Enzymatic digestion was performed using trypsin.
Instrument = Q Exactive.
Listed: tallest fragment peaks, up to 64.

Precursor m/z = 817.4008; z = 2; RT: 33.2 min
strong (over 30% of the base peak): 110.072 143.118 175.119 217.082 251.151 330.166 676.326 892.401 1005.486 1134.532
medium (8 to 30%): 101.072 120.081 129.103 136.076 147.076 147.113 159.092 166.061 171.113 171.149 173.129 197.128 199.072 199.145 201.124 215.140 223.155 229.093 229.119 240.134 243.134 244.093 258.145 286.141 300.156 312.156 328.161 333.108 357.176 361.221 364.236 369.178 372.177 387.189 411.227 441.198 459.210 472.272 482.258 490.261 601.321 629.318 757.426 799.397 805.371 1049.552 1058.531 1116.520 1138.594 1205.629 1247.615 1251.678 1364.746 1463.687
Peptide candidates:
1. GISELEISEGEESVR (very strong)
PTMs: none
Theoretical neutral mass: 1632.7843 Da
Precursor mass error: +1.7 ppm
Bonds covered: 11 of 14
Order not shown by the fragments: G1-I2, G10-E11, S13-V14
Annotation: {"175.119": "y1+", "361.221": "y3+", "490.261": "y4+", "676.326": "y6+", "805.371": "y7+", "892.401": "y8+", "1005.486": "y9+", "1134.532": "y10+", "1247.615": "y11+", "1463.687": "y13+", "171.113": "b2+", "258.145": "b3+", "387.189": "b4+", "629.318": "b6+", "1116.520": "y10-H2O+", "240.134": "b3-H2O+", "369.178": "b4-H2O+", "482.258": "b5-H2O+", "143.118": "a2+", "601.321": "a6+", "173.129": "internal-IS-CO", "199.072": "internal-SE-H2O", "201.124": "internal-IS", "215.140": "internal-EL-CO", "217.082": "internal-SE", "243.134": "internal-EL", "312.156": "internal-ISE-H2O", "330.166": "internal-ISE", "372.177": "internal-ELE", "459.210": "internal-SELE"}